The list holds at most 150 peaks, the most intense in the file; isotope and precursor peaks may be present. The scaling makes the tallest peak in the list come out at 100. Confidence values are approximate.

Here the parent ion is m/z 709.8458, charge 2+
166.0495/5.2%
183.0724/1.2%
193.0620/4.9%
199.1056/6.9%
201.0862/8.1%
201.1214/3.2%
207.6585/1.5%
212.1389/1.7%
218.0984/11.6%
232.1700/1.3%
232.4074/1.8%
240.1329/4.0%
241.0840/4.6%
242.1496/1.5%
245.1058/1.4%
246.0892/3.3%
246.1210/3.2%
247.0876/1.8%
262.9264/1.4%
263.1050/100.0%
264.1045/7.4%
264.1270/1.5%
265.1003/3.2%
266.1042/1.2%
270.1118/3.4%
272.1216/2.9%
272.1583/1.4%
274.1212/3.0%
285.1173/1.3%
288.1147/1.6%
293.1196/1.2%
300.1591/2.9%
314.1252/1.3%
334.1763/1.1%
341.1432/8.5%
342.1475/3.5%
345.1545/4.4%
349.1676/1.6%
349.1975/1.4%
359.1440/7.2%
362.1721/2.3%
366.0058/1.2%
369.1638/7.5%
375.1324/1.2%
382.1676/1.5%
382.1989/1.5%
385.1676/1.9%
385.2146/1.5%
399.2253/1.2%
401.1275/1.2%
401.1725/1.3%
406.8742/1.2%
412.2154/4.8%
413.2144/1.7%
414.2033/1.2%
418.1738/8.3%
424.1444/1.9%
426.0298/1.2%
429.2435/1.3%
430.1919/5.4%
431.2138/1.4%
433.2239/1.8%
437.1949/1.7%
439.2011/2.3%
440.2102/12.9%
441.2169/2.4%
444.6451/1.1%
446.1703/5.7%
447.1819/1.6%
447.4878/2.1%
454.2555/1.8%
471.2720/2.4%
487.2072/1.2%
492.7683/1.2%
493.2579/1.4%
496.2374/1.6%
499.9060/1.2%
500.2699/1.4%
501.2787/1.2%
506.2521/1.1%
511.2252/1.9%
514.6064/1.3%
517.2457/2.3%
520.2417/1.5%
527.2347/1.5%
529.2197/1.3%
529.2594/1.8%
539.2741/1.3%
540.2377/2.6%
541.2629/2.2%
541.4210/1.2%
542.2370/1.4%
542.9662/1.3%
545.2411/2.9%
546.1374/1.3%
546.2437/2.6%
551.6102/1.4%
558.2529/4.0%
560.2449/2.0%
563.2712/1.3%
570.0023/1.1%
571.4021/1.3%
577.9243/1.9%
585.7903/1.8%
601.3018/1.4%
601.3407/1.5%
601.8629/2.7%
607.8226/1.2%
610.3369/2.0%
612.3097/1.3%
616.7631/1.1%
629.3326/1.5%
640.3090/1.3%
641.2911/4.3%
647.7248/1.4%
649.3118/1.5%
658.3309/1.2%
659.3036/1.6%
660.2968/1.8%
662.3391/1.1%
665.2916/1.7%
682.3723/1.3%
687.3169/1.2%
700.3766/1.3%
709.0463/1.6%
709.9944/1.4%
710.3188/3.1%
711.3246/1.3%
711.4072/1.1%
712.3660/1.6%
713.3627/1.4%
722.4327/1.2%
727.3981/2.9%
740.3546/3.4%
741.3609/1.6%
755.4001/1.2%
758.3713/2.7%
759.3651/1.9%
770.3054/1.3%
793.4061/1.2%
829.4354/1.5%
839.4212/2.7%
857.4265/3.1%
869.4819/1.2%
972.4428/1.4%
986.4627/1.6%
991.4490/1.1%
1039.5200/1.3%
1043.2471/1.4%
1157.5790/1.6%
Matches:
1) GTEAAGATVVEAVPM[Oxidation] (confident)
Modified residues: oxidation on M15; Elemental formula: C59H99N15O23S; Precursor mass error: +0.8 ppm; Intensity explained: 46%; Backbone bonds with an ion: 12 of 14; Measured neutral mass: 1417.677 Da; Termini: one end was not made by the enzyme; Order taken from the database: G1-E3
Assigned peaks: 263.1050 (y2+); 341.1432 (b4-H2O+); 201.0862 (internal EA); 264.1045 (y2+ M+1); 359.1440 (b4+); 199.1056 (y2-CH4SO+); 430.1919 (b5+); 166.0495 (y1+); 641.2911 (b8-H2O+); 558.2529 (b7+); 342.1475 (b4-H2O+ M+1); 740.3546 (b9-H2O+); 270.1118 (b3-H2O+); 201.1214 (internal TV); 857.4265 (b10+); 272.1216 (internal EAA); 300.1591 (internal VEA); 758.3713 (b9+); 839.4212 (b10-H2O+); 540.2377 (b7-H2O+); 362.1721 (y3+); 759.3651 (b9+ M+1); 433.2239 (y4+); 741.3609 (b9-H2O+ M+1); 288.1147 (b3+); 659.3036 (b8+); 986.4627 (b11+); 829.4354 (a10+); 272.1583 (internal ATV); 1039.5200 (b12-H2O+); 183.0724 (internal EA-H2O); 399.2253 (internal VVEA); 487.2072 (b6+)

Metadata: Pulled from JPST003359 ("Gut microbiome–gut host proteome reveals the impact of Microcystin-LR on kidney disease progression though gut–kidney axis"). Experimental condition: treatment: no microcystin-LR. Peptides were generated by digestion with trypsin.